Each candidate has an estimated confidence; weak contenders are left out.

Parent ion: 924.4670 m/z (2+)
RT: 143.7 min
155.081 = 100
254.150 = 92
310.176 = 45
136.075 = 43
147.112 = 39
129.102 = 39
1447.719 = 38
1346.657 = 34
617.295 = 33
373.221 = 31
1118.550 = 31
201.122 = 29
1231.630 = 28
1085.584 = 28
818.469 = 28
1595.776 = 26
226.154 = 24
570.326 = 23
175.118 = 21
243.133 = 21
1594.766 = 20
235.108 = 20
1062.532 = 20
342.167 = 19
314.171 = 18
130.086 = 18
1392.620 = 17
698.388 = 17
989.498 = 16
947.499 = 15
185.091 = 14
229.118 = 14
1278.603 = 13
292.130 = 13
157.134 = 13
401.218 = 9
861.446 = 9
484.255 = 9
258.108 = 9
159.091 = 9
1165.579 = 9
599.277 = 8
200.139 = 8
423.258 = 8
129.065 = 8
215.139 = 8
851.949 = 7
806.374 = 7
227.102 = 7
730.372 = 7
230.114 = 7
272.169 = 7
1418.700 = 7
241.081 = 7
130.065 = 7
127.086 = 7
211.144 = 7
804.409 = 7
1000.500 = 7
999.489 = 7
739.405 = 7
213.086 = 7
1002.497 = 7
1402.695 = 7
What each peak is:
147.11 y1
310.18 y2
423.26 y3
570.33 y4
698.39 y5
861.45 y6
989.50 y7
1118.55 y8
1231.63 y9
1346.66 y10
1447.72 y11
1594.77 y12
155.08 b2
254.15 b3
401.22 b4
617.30 b6
730.37 b7
1278.60 b11
129.10 y1-H2O
130.09 y1-NH3
484.26 b5-H2O
599.28 b6-H2O
127.09 a2
226.15 a3
373.22 a4
201.12 internal DI-CO
215.14 internal IE-CO
229.12 internal DI
230.11 internal EQ-CO
243.13 internal IE
258.11 internal EQ
292.13 internal QY
136.08 imm(Y)
1595.78 y12 iso1
Top candidate: PGVFTDIEQYQFLYK
Reliability: 0.99
PTMs: none | Molecular formula: C89H126N18O25 | Precursor error: +2.9 ppm | Matched intensity: 71% | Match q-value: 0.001 | Source protein: Receptor-type tyrosine-protein phosphatase zeta (Ptprz1, B9EKR1) | Protein's organism: Mus musculus | Measured neutral mass: 1846.919 Da | Residues whose order the peaks leave open: P1-G2

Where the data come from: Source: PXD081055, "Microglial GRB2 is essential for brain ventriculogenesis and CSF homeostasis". Taxon: Mus musculus. Conditions of this sample: material: whole brain; genotype: microglia-specific Grb2 knockout (Cx3cr1-Cre Grb2 fl/fl); health: hydrocephalus. Peptides were generated by digestion with trypsin. Which instrument and fragmentation? Q Exactive Plus and HCD.